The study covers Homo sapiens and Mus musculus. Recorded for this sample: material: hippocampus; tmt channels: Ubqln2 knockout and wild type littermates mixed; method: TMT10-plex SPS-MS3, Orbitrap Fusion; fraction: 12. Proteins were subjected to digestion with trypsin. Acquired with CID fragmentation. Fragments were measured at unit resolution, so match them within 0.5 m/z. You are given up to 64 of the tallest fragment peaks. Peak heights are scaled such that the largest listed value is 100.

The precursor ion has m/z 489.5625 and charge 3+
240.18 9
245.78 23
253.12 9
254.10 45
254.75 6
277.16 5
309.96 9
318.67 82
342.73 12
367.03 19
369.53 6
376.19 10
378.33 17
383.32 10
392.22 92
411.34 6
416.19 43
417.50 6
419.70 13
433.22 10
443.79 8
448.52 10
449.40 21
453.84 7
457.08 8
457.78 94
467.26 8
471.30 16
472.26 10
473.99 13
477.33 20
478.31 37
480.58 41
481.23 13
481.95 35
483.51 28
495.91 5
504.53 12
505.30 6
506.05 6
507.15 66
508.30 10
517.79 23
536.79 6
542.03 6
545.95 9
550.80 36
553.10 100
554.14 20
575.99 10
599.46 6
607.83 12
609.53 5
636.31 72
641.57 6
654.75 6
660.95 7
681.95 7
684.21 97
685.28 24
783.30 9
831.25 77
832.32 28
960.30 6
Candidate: (tmt)-NYEFMWNPH [99%]
PTMs: a TMT 6/10/11-plex tag on the N-terminus; Mass error: +0.3 ppm; Explained intensity: 62%; Bond coverage: 6 of 8; Species: Mus musculus; Precursor neutral mass: 1465.666 Da; Specificity: one end was not made by the enzyme
Marked peaks: 253.12 -> y2, 277.16 -> y4^2, 342.73 -> y5^2, 367.03 -> y3, 383.32 -> b4-H2O^2, 392.22 -> b4^2, 416.19 -> y6^2, 457.78 -> b5^2, 480.58 -> y7^2, 483.51 -> precursor-H2O^3, 507.15 -> b2, 508.30 -> b2 M+1, 550.80 -> b6^2, 553.10 -> y4, 554.14 -> y4 M+1, 607.83 -> b7^2, 636.31 -> b3, 684.21 -> y5, 685.28 -> y5 M+1, 783.30 -> b4, 831.25 -> y6, 832.32 -> y6 M+1, 960.30 -> y7